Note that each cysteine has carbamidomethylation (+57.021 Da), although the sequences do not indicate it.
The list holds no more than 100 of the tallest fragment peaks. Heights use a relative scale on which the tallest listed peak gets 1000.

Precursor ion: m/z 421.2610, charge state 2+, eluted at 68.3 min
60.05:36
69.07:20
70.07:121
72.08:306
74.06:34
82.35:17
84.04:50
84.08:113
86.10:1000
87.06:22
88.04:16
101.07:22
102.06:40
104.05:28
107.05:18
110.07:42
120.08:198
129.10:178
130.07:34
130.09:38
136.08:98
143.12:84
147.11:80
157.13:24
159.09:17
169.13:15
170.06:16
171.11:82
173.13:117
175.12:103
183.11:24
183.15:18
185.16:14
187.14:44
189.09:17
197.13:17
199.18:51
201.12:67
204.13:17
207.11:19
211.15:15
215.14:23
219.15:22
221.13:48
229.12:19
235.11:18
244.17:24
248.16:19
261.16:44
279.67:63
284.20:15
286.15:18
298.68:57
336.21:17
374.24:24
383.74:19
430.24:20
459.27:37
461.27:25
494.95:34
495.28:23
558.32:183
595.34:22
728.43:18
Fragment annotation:
  147.11 y1
  204.13 y2
  261.16 y3
  374.24 y4
  461.27 y5
  558.32 y6
  279.67 y6++
  336.21 y7++
  728.43 y8
  171.11 b2
  284.20 b3
  129.10 y1-H2O
  130.09 y1-NH3
  143.12 a2
  173.13 internal-SI-CO
  183.11 internal-SI-H2O
  183.15 internal-LP-CO
  201.12 internal-SI
  211.15 internal-LP
  60.05 immonium S
  70.07 immonium P
  84.08 immonium K-NH3
  86.10 immonium L/I
Match: LGLPSIGGK
Estimated probability: 0.99
Close rivals: none close
Monoisotopic mass: 840.5069 Da
Mass error: +0.6 ppm
Matched intensity: 59%
Backbone bonds with an ion: 8 of 8
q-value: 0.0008
Observed mass: 840.507 Da
Residues whose order the peaks leave open: none

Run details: Protease used: trypsin.